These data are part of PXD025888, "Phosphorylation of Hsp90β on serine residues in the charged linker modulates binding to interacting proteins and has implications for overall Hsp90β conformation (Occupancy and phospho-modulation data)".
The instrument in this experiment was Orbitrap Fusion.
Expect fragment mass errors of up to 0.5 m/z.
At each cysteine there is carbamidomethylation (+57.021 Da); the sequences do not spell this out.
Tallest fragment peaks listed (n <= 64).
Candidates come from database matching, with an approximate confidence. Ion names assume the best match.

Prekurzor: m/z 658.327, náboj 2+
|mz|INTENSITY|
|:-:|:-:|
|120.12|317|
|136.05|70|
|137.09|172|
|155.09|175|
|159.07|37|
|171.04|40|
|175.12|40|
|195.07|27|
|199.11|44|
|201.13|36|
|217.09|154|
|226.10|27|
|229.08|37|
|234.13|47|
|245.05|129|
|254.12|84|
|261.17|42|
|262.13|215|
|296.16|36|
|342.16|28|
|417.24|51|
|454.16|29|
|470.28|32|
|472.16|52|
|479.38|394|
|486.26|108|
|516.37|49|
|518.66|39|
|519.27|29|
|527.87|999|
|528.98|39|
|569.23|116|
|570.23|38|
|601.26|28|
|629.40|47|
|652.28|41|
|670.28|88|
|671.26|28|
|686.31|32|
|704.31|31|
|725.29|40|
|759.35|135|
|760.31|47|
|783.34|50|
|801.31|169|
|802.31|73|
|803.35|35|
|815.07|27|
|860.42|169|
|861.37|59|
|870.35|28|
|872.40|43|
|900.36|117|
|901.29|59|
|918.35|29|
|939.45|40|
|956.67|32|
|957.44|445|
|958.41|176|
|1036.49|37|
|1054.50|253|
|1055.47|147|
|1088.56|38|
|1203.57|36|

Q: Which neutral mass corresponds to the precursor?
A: With 1.00728 as the proton mass, (m/z − 1.00728) × 2 = 1314.639 Da.

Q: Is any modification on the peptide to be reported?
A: Yes, the peptide carries a heavy SILAC label on K12.

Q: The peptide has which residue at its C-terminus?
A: Lysine (K)

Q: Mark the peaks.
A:
m/z 155.09: y1
m/z 254.12: y2
m/z 486.26: y4
m/z 601.26: y5
m/z 759.35: y7
m/z 860.42: y8
m/z 957.44: y9
m/z 479.38: y9^2+
m/z 1054.50: y10
m/z 527.87: y10^2+
m/z 262.13: b2
m/z 137.09: y1-H2O
m/z 939.45: y9-H2O
m/z 1036.49: y10-H2O
m/z 245.05: b2-NH3
m/z 342.16: b3-NH3
m/z 234.13: a2
m/z 760.31: y7 M+1
m/z 861.37: y8 M+1
m/z 958.41: y9 M+1
m/z 1055.47: y10 M+1

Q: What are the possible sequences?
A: FNPPTGTDTMVK(+8.01)
How sure: secure, 99%

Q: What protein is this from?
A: Nuclear pore complex protein Nup98-Nup96 (NUP98, P52948), residues 164 to 175.

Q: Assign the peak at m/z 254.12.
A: Ion: y2. m/z: 254.12. Corresponds to the last 2 residues (VK), charge 1+.

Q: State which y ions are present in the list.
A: y1, y2, y4, y5, y7, y8, y9 and y10.